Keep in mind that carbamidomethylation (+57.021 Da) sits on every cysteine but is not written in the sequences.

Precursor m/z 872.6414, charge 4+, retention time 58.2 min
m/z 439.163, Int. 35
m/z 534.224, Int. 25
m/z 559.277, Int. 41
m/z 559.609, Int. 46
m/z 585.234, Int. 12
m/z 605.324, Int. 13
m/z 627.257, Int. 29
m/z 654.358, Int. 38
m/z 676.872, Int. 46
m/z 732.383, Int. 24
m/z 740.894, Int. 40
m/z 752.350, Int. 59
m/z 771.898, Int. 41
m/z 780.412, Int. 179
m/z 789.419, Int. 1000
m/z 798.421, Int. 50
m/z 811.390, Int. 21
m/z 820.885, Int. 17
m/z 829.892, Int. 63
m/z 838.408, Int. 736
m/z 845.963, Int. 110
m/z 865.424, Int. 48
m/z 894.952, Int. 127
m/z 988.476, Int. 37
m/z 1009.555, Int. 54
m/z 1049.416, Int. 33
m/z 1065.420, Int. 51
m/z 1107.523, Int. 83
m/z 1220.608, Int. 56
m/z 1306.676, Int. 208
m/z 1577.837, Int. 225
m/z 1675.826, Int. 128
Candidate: VEM(+15.99)GTSSQNDVDM(+15.99)SWIPQETLNQINKAS(+79.97)PR (prob. 90%)
Molecular formula: C141H228N41O56PS2; Monoisotopic mass: 3486.5433 Da; Error: -1.9 ppm; Bond coverage: 9 of 29; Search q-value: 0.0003; Taxon: Homo sapiens; Observed mass: 3486.536 Da
Labelled peaks: 439.16 (y3 +S(+79.97)PR), 752.35 (y6 +NKA), 865.42 (y7 +I), 1107.52 (y9 +NQ), 1220.61 (y10 +L), 1675.83 (y14), 838.41 (y14++), 559.28 (y14+++), 894.95 (y15++ +I), 534.22 (b5), 1065.42 (b10), 654.36 (y6-H3PO4), 1009.56 (y9-H3PO4), 676.87 (y12-H3PO4++), 740.89 (y13-H3PO4++), 1577.84 (y14-H3PO4), 789.42 (y14-H3PO4++), 829.89 (y14-NH3++), 845.96 (y15-H3PO4++), 559.61 (y14+++ M+1)

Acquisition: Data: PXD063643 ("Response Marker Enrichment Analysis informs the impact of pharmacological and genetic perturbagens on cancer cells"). Biological source: Homo sapiens. This study builds and validates an enrichment method, Response Marker Enrichment Analysis, for inferring the effects of drugs on cancer cells from proteomics data. In this phosphoproteomics set, three acute myeloid leukaemia cell lines (P31/FUJ, MV4-11, HL-60) were treated with cytarabine for 2, 6 or 24 hours or left as controls, in triplicate, to build compound activity marker signatures. Cells lysed in urea buffer, digested with trypsin beads, desalted on C18 plus carbon tips, phosphopeptides enriched with TiO2; label-free LC-MS/MS on a Q Exactive. Experimental condition: strain: P31/FUJ; material: acute myeloid leukaemia cell line cells; health: acute myeloid leukaemia; extract: phosphopeptide enrichment (TiO2). Digestion protease: trypsin. Run on Q Exactive.